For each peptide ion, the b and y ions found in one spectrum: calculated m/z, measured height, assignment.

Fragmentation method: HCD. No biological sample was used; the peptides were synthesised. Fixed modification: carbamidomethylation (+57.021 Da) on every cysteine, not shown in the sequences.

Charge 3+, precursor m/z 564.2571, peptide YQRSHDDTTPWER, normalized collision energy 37
[175.119, 0.23] = y(1),
[268.135, 0.01] = b(4)^2,
[292.129, 0.03] = b(2),
[294.150, 0.20] = y(4)^2,
[304.162, 0.06] = y(2),
[336.664, 0.14] = b(5)^2,
[344.674, 0.01] = y(5)^2,
[394.178, 0.27] = b(6)^2,
[448.230, 0.06] = b(3),
[451.691, 0.46] = b(7)^2,
[490.241, 0.20] = y(3),
[502.215, 0.08] = b(8)^2,
[535.262, 0.05] = b(4),
[552.739, 0.02] = b(9)^2,
[587.294, 1.00] = y(4),
[672.321, 0.11] = b(5),
[688.341, 0.13] = y(5),
[700.321, 0.04] = y(11)^2,
[764.350, 0.05] = y(12)^2,
[787.348, 0.06] = b(6),
[789.389, 0.18] = y(6),
[902.375, 0.08] = b(7),
[904.416, 0.11] = y(7),
[1003.423, 0.01] = b(8),
[1019.443, 0.07] = y(8)

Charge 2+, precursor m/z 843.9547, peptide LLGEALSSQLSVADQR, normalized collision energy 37
[175.119, 0.11] = y(1),
[227.175, 0.16] = b(2),
[284.197, 0.11] = b(3),
[303.178, 1.00] = y(2),
[413.239, 0.03] = b(4),
[418.204, 0.04] = y(3),
[484.277, 0.06] = b(5),
[489.242, 0.10] = y(4),
[588.310, 0.06] = y(5),
[675.342, 0.22] = y(6),
[788.426, 0.15] = y(7),
[916.485, 0.09] = y(8),
[1003.517, 0.21] = y(9),
[1090.549, 0.47] = y(10),
[1203.633, 0.17] = y(11),
[1274.670, 0.13] = y(12),
[1403.713, 0.02] = y(13),
[1460.734, 0.12] = y(14)

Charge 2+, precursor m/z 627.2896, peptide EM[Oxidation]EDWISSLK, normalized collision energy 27
[147.113, 0.15] = y(1),
[260.197, 0.10] = y(2),
[277.085, 0.12] = b(2),
[347.229, 0.22] = y(3),
[406.128, 0.02] = b(3),
[434.261, 1.00] = y(4),
[521.155, 0.01] = b(4),
[547.345, 0.59] = y(5),
[562.768, 0.09] = y(9)^2,
[707.234, 0.02] = b(5),
[733.424, 0.35] = y(6),
[820.318, 0.01] = b(6),
[848.451, 0.31] = y(7),
[977.494, 0.55] = y(8)

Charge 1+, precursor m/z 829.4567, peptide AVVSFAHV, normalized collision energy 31
[171.113, 0.11] = b(2),
[255.145, 1.00] = y(2),
[270.181, 0.11] = b(3),
[326.182, 0.29] = y(3),
[357.213, 0.14] = b(4),
[473.251, 0.11] = y(4),
[560.283, 0.33] = y(5),
[712.378, 0.22] = b(7)

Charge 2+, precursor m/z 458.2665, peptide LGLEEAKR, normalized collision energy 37
[171.113, 0.35] = b(2),
[175.119, 0.65] = y(1),
[284.197, 0.05] = b(3),
[303.214, 0.09] = y(2),
[316.672, 0.08] = y(5)^2,
[373.214, 0.11] = y(6)^2,
[374.251, 0.38] = y(3),
[401.725, 0.20] = y(7)^2,
[503.294, 0.66] = y(4),
[632.336, 1.00] = y(5),
[745.420, 0.27] = y(6),
[802.442, 0.88] = y(7)

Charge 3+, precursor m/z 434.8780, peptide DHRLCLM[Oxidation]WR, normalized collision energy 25
[175.119, 0.14] = y(1),
[205.101, 0.18] = b(3)^2,
[253.093, 0.40] = b(2),
[254.620, 0.02] = y(3)^2,
[261.643, 0.12] = b(4)^2,
[311.163, 0.05] = y(4)^2,
[341.658, 0.46] = b(5)^2,
[361.198, 0.34] = y(2),
[391.178, 0.05] = y(5)^2,
[398.200, 0.24] = b(6)^2,
[409.194, 0.18] = b(3),
[447.720, 0.02] = y(6)^2,
[471.718, 0.15] = b(7)^2,
[508.234, 0.32] = y(3),
[522.278, 0.05] = b(4),
[525.770, 1.00] = y(7)^2,
[594.300, 0.14] = y(8)^2,
[621.318, 0.21] = y(4),
[682.309, 0.14] = b(5),
[781.348, 0.07] = y(5),
[795.393, 0.05] = b(6),
[894.432, 0.07] = y(6),
[942.428, 0.01] = b(7)

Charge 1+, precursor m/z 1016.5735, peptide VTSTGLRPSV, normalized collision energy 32
[201.123, 0.02] = b(2),
[302.171, 0.18] = y(3),
[389.203, 0.02] = b(4),
[446.225, 0.03] = b(5),
[458.272, 0.05] = y(4),
[559.309, 0.07] = b(6),
[628.378, 0.04] = y(6),
[715.410, 0.56] = b(7),
[729.425, 0.04] = y(7),
[816.457, 0.03] = y(8),
[899.495, 0.08] = b(9),
[917.505, 1.00] = y(9)

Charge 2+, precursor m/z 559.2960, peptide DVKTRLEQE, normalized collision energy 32
[148.060, 0.27] = y(1),
[215.103, 0.09] = b(2),
[276.119, 0.10] = y(2),
[357.219, 0.02] = b(6)^2,
[405.162, 0.02] = y(3),
[421.740, 0.08] = b(7)^2,
[444.245, 0.09] = b(4),
[452.248, 0.79] = y(7)^2,
[485.769, 0.13] = b(8)^2,
[501.783, 0.42] = y(8)^2,
[600.346, 0.08] = b(5),
[674.347, 0.16] = y(5),
[713.430, 0.04] = b(6),
[775.394, 1.00] = y(6),
[842.473, 0.25] = b(7),
[903.489, 0.78] = y(7),
[970.532, 0.10] = b(8)

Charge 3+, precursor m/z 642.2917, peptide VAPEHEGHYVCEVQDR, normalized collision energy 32
[171.113, 0.28] = b(2),
[175.119, 0.31] = y(1),
[290.146, 0.05] = y(2),
[403.677, 0.04] = y(6)^2,
[418.204, 0.15] = y(3),
[429.199, 0.05] = b(8)^2,
[510.730, 0.08] = b(9)^2,
[517.273, 0.24] = y(4),
[534.743, 0.04] = y(8)^2,
[603.272, 0.07] = y(9)^2,
[631.783, 0.06] = y(10)^2,
[646.315, 0.22] = y(5),
[696.304, 0.11] = y(11)^2,
[704.801, 0.03] = b(12)^2,
[764.833, 0.71] = y(12)^2,
[806.346, 0.95] = y(6),
[829.355, 0.24] = y(13)^2,
[857.390, 0.05] = b(8),
[877.881, 1.00] = y(14)^2,
[905.415, 0.46] = y(7),
[913.400, 0.08] = y(15)^2,
[1068.478, 0.26] = y(8),
[1205.537, 0.07] = y(9),
[1262.558, 0.16] = y(10),
[1391.601, 0.11] = y(11)

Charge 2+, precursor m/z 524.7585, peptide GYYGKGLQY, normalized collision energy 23
[182.081, 0.42] = y(1),
[221.092, 0.34] = b(2),
[310.140, 0.07] = y(2),
[384.155, 0.09] = b(3),
[414.716, 0.24] = y(7)^2,
[434.222, 0.08] = b(8)^2,
[441.177, 0.02] = b(4),
[496.248, 0.03] = y(8)^2,
[569.272, 0.02] = b(5),
[608.340, 0.04] = y(5),
[626.293, 0.01] = b(6),
[665.362, 0.51] = y(6),
[739.377, 0.18] = b(7),
[828.425, 1.00] = y(7),
[867.436, 0.43] = b(8)